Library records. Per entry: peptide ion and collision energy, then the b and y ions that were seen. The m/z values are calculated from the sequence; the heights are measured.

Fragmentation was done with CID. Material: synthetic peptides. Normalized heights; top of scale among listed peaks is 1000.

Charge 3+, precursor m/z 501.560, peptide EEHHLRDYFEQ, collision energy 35
147.08 (50) [y1]
259.09 (10) [b2]
276.12 (10) [y2]
459.21 (20) [b7²⁺]
540.75 (30) [b8²⁺]
614.28 (140) [b9²⁺]
622.79 (20) [y9²⁺]
678.80 (1000) [b10²⁺]
687.32 (30) [y10²⁺]

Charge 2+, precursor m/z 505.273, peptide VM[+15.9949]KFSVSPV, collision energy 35
215.14 (1000) [y2]
247.11 (100) [b2]
302.17 (380) [y3]
375.21 (50) [b3]
398.21 (20) [b7²⁺]
401.24 (20) [y4]
446.73 (270) [b8²⁺]
455.74 (130) [y8²⁺]
488.27 (170) [y5]
522.27 (60) [b4]
609.31 (50) [b5]
635.34 (70) [y6]
708.37 (370) [b6]
763.43 (360) [y7]
795.41 (920) [b7]
892.46 (20) [b8]
910.47 (60) [y8]

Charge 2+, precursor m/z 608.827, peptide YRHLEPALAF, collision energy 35
237.12 (40) [y2]
320.17 (20) [b2]
350.21 (10) [y3]
434.23 (60) [b7²⁺]
449.25 (20) [y8²⁺]
490.77 (380) [b8²⁺]
518.30 (210) [y5]
526.29 (1000) [b9²⁺]
527.30 (200) [y9²⁺]
570.31 (50) [b4]
647.34 (20) [y6]
699.36 (240) [b5]
867.45 (30) [b7]
897.48 (20) [y8]
980.53 (70) [b8]
1051.57 (20) [b9]

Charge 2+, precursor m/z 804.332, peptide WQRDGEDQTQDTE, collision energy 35
249.11 (66) [y2]
315.15 (99) [b2]
364.14 (77) [y3]
471.25 (231) [b3]
492.19 (143) [y4]
586.27 (385) [b4]
593.24 (231) [y5]
622.77 (176) [b10²⁺]
643.29 (66) [b5]
647.26 (44) [y11²⁺]
680.28 (989) [b11²⁺]
711.29 (33) [y12²⁺]
721.30 (714) [y6]
730.81 (1000) [b12²⁺]
772.34 (406) [b6]
836.33 (99) [y7]
887.36 (736) [b7]
965.37 (22) [y8]
1015.42 (681) [b8]
1022.39 (176) [y9]
1116.47 (517) [b9]
1137.42 (176) [y10]
1244.53 (527) [b10]
1293.52 (374) [y11]
1359.56 (297) [b11]
1421.58 (11) [y12]

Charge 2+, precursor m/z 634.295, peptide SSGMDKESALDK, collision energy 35
232.09 (60) [b3]
262.14 (230) [y2]
303.63 (40) [b6²⁺]
363.13 (20) [b4]
375.22 (110) [y3]
395.72 (20) [y7²⁺]
446.26 (90) [y4]
447.19 (20) [b9²⁺]
453.23 (50) [y8²⁺]
478.16 (150) [b5]
518.75 (140) [y9²⁺]
533.29 (290) [y5]
547.26 (1000) [y10²⁺]
561.24 (30) [b11²⁺]
590.78 (320) [y11²⁺]
606.26 (70) [b6]
662.34 (340) [y6]
735.30 (170) [b7]
790.43 (450) [y7]
822.33 (70) [b8]
893.37 (180) [b9]
905.46 (430) [y8]
1006.45 (330) [b10]
1036.50 (60) [y9]
1093.52 (160) [y10]
1121.48 (520) [b11]

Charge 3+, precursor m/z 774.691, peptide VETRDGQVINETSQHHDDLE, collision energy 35
393.69 (40) [b7²⁺]
443.22 (160) [b8²⁺]
486.27 (80) [b4]
490.71 (40) [y8²⁺]
541.23 (160) [y9²⁺]
556.79 (80) [b10²⁺]
601.29 (160) [b5]
605.75 (40) [y10²⁺]
621.31 (200) [b11²⁺]
628.26 (160) [y5]
658.32 (80) [b6]
662.77 (120) [y11²⁺]
671.83 (80) [b12²⁺]
719.32 (360) [y12²⁺]
765.32 (80) [y6]
786.37 (400) [b7]
847.91 (80) [b15²⁺]
861.39 (80) [y15²⁺]
885.44 (960) [b8]
893.37 (40) [y7]
916.44 (320) [b16²⁺]
973.95 (200) [b17²⁺]
980.41 (360) [y8]
996.95 (120) [y17²⁺]
998.53 (600) [b9]
1031.46 (1000) [b18²⁺]
1047.48 (40) [y18²⁺]
1081.45 (320) [y9]
1088.01 (440) [b19²⁺]
1112.57 (120) [b10]
1210.50 (120) [y10]
1241.61 (120) [b11]
1324.54 (320) [y11]
1437.62 (40) [y12]

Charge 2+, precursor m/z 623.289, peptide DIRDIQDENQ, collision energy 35
229.12 (30) [b2]
261.12 (230) [y2]
385.22 (290) [b3]
390.16 (50) [y3]
493.23 (120) [b8²⁺]
500.25 (70) [b4]
505.19 (400) [y4]
509.23 (40) [y8²⁺]
565.78 (20) [y9²⁺]
613.33 (290) [b5]
633.25 (150) [y5]
741.39 (1000) [b6]
746.33 (20) [y6]
856.42 (270) [b7]
861.36 (170) [y7]
985.46 (630) [b8]
1017.46 (70) [y8]
1099.50 (420) [b9]

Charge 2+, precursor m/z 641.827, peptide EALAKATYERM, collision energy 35
201.09 (50) [b2]
306.16 (60) [y2]
314.17 (80) [b3]
385.21 (70) [b4]
385.68 (10) [y6²⁺]
435.20 (40) [y3]
449.73 (130) [y7²⁺]
485.24 (180) [y8²⁺]
489.25 (10) [b9²⁺]
513.30 (60) [b5]
541.79 (270) [y9²⁺]
567.30 (370) [b10²⁺]
577.31 (320) [y10²⁺]
584.34 (170) [b6]
598.27 (200) [y4]
685.39 (40) [b7]
699.31 (440) [y5]
770.35 (1000) [y6]
848.45 (40) [b8]
898.45 (470) [y7]
969.48 (220) [y8]
977.49 (30) [b9]
1082.57 (30) [y9]

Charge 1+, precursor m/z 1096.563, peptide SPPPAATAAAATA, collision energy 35
521.27 (100) [b6]
576.30 (10) [y7]
622.32 (70) [b7]
647.34 (20) [y8]
693.36 (150) [b8]
764.39 (280) [b9]
815.43 (20) [y10]
835.43 (650) [b10]
906.47 (1000) [b11]
912.48 (990) [y11]
1007.52 (650) [b12]
1009.53 (50) [y12]

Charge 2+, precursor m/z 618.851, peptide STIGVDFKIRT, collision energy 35
189.09 (20) [b2]
276.17 (100) [y2]
302.17 (20) [b3]
332.71 (30) [y5²⁺]
359.19 (90) [b4]
389.25 (170) [y3]
390.22 (60) [y6²⁺]
439.76 (130) [y7²⁺]
458.26 (70) [b5]
468.27 (490) [y8²⁺]
481.27 (310) [b9²⁺]
517.35 (150) [y4]
524.81 (1000) [y9²⁺]
559.32 (650) [b10²⁺]
573.29 (110) [b6]
575.33 (100) [y10²⁺]
664.41 (410) [y5]
720.36 (30) [b7]
779.44 (680) [y6]
848.45 (30) [b8]
878.51 (160) [y7]
935.53 (510) [y8]
961.54 (90) [b9]
1048.61 (110) [y9]
1117.64 (20) [b10]

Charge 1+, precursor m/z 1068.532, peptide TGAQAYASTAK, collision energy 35
358.17 (68) [b4]
406.23 (622) [y4]
429.21 (189) [b5]
477.27 (973) [y5]
592.27 (257) [b6]
640.33 (1000) [y6]
663.31 (608) [b7]
711.37 (878) [y7]
750.34 (203) [b8]
839.43 (311) [y8]
851.39 (446) [b9]
910.46 (554) [y9]
922.43 (514) [b10]
967.48 (95) [y10]

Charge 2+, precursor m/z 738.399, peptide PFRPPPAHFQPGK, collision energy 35
245.13 (10) [b2]
301.19 (340) [y3]
382.22 (10) [b7²⁺]
392.71 (20) [y7²⁺]
401.23 (340) [b3]
429.25 (40) [y4]
450.75 (130) [b8²⁺]
489.76 (10) [y9²⁺]
498.28 (20) [b4]
524.28 (120) [b9²⁺]
538.29 (20) [y10²⁺]
576.31 (80) [y5]
588.31 (660) [b10²⁺]
595.34 (10) [b5]
616.34 (80) [y11²⁺]
636.84 (70) [b11²⁺]
665.35 (170) [b12²⁺]
689.87 (60) [y12²⁺]
692.39 (50) [b6]
713.37 (70) [y6]
763.42 (120) [b7]
784.41 (10) [y7]
881.46 (40) [y8]
900.48 (200) [b8]
978.52 (20) [y9]
1047.55 (230) [b9]
1075.57 (530) [y10]
1175.61 (1000) [b10]
1329.69 (20) [b12]

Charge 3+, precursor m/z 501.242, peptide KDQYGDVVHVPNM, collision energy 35
150.06 (60) [y1]
264.10 (20) [y2]
348.68 (10) [y6²⁺]
354.15 (30) [b6²⁺]
361.15 (60) [y3]
372.19 (20) [b3]
398.21 (30) [y7²⁺]
403.69 (50) [b7²⁺]
453.22 (40) [b8²⁺]
455.73 (20) [y8²⁺]
460.22 (30) [y4]
484.24 (60) [y9²⁺]
521.75 (90) [b9²⁺]
535.25 (30) [b4]
571.29 (340) [b10²⁺]
592.27 (20) [b5]
597.28 (40) [y5]
619.81 (120) [b11²⁺]
629.80 (10) [y11²⁺]
676.83 (1000) [b12²⁺]
687.31 (40) [y12²⁺]
696.35 (50) [y6]
707.30 (110) [b6]
806.37 (30) [b7]